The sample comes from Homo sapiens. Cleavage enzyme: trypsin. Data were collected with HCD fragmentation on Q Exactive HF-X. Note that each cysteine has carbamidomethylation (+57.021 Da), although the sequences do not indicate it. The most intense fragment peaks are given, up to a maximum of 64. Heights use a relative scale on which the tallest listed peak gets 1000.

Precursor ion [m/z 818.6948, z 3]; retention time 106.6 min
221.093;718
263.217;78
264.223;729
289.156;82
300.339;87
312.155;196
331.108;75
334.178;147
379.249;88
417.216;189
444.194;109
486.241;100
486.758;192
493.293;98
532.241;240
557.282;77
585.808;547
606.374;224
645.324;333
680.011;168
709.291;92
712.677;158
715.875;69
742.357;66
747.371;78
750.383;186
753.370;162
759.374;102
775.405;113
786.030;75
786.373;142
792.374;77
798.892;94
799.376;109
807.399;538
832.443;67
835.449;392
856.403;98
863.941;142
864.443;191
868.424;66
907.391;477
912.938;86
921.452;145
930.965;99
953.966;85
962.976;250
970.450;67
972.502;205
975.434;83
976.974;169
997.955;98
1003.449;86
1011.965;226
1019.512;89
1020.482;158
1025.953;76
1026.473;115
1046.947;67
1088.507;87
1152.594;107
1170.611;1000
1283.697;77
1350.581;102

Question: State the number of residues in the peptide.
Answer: Residue count: 21.

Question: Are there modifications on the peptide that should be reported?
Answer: Yes; phosphorylation on T4, phosphorylation on S8, oxidation on M9 and a SILAC label on K21.

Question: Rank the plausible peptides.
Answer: GYLT[+79.9663]DLNS[+79.9663]M[+15.9949]IPTHGGDINDIK[+4.0251]
Match confidence: near certain, 99%

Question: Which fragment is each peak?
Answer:
221.093 b2
264.223 y2
334.178 b3
379.249 y3
417.216 b4-H3PO4
486.758 y9++
493.293 y4
532.241 b5-H3PO4
585.808 y11++
606.374 y5
645.324 b6-H3PO4
715.875 y13++
750.383 y14-H3PO4++
759.374 b7-H3PO4
786.030 parent-H3PO4+++
799.376 y14++
807.399 y15-H3PO4++
835.449 y8
856.403 y15++
863.941 y16-H3PO4++
864.443 y16-H3PO4++ 13C
912.938 y16++
921.452 y17-H3PO4++
970.450 y17++
972.502 y9
1011.965 y18-H3PO4++
1046.947 b19-H3PO4++
1152.594 y11-H2O
1170.611 y11
1283.697 y12